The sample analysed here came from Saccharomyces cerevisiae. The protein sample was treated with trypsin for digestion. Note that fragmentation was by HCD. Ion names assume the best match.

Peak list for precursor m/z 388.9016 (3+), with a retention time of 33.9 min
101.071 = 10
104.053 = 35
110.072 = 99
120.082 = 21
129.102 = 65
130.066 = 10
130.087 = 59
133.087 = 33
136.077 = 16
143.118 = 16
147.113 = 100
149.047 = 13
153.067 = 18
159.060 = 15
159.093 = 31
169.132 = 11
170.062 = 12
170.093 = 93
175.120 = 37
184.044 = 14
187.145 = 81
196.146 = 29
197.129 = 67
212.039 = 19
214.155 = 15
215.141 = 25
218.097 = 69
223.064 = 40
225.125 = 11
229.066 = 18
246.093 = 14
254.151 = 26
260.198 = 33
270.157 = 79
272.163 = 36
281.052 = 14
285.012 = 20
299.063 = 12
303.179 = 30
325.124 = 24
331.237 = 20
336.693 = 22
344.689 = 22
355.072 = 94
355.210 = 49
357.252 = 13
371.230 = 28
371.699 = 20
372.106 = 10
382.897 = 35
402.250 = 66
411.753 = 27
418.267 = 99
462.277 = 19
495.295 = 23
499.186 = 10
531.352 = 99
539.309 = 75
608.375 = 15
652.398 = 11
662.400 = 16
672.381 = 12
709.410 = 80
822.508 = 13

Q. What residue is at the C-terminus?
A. Arginine (R).

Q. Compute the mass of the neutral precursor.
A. Neutral mass: 1163.683 Da; formula: (m/z − 1.00728) × 3.

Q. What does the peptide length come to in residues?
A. The peptide is 10 residues long.

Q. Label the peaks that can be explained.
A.
mz,ion
175.120,y1
303.179,y2
402.250,y3
539.309,y4
270.157,y4^2
652.398,y5
709.410,y6
355.210,y6^2
822.508,y7
411.753,y7^2
462.277,y8^2
225.125,b2-NH3
495.295,b5-H2O
608.375,b6-H2O
101.071,a1
214.155,a2
382.897,p-H2O^3
254.151,TLG-H2O internal
272.163,TLG internal
110.072,Imm-H

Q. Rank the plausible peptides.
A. QLTLGLHVQR (99%)

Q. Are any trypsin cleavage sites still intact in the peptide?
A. Zero.